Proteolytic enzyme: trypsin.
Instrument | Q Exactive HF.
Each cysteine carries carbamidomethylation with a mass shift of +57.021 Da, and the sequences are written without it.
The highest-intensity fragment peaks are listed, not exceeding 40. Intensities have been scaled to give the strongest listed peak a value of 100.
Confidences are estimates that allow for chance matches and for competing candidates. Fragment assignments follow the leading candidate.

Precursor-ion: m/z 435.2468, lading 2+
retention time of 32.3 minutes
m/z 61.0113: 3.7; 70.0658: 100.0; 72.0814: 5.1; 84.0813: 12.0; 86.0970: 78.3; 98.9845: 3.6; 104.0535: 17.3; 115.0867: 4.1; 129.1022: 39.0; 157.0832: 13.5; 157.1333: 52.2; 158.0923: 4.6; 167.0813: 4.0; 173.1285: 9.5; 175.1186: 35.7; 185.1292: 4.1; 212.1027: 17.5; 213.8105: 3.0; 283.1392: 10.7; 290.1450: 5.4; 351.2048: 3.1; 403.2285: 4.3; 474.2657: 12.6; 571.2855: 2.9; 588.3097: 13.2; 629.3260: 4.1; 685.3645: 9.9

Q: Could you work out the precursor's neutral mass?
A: 868.479 Da, from (m/z − 1.00728) × 2.

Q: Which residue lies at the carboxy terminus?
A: Arginine, written R.

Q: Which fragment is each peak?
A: 70.07 [imm P]; 86.10 [imm L/I]; 157.13 [a2]; 158.09 [y1-NH3]; 175.12 [y1]; 185.13 [b2]; 212.10 [int(PN)]; 283.14 [int(PNA)]; 290.15 [y2]; 403.23 [y3]; 474.27 [y4]; 571.29 [y5-NH3]; 588.31 [y5]; 685.36 [y6]

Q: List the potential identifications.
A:
* ALPNAIDR | firm, 99%